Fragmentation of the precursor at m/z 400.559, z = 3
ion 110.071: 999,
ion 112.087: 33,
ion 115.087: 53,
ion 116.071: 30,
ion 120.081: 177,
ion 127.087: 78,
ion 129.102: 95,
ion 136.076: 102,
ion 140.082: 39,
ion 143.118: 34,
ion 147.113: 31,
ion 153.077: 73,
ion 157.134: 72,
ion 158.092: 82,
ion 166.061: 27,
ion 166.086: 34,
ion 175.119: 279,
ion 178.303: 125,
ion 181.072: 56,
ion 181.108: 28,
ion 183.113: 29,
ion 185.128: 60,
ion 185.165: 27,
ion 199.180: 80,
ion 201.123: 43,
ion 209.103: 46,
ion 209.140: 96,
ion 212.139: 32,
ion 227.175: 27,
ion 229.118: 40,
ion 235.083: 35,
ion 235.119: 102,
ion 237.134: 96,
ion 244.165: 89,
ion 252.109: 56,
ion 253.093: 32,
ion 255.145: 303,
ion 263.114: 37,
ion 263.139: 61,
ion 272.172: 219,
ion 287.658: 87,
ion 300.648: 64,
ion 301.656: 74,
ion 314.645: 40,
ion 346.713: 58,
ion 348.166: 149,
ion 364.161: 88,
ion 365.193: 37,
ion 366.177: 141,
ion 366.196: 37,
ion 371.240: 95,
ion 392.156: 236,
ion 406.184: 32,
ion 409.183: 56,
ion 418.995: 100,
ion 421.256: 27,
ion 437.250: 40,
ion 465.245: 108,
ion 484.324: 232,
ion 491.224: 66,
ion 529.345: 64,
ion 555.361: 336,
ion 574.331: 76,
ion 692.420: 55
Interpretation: (+43.01)-HVEVHALVPR (moderate)
Measured neutral mass: 1198.655 Da
Peak labels: 110.071 Imm-H, 112.087 Imm-R-NH3, 153.077 a1, 157.134 internal AL-CO, 158.092 y1-NH3, 175.119 y1, 181.072 b1, 181.108 internal HA-CO, 185.128 internal AL, 201.123 internal VE-CO, 209.103 internal HA, 209.140 internal VH-CO, 229.118 internal VE, 237.134 internal VH, 255.145 y2-NH3, 272.172 y2, 346.713 y6++, 348.166 internal EVH-H2O, 366.177 internal EVH, 371.240 y3, 409.183 b3, 421.256 internal VHAL, 465.245 internal VEVH, 484.324 y4, 555.361 y5, 692.420 y6

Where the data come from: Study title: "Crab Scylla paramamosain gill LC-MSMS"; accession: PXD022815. organism=Scylla paramamosain. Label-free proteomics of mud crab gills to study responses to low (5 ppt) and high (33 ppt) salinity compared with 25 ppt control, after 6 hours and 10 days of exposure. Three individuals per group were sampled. Digestion protease: trypsin. Spectra from Orbitrap Fusion Lumos, fragmentation method HCD.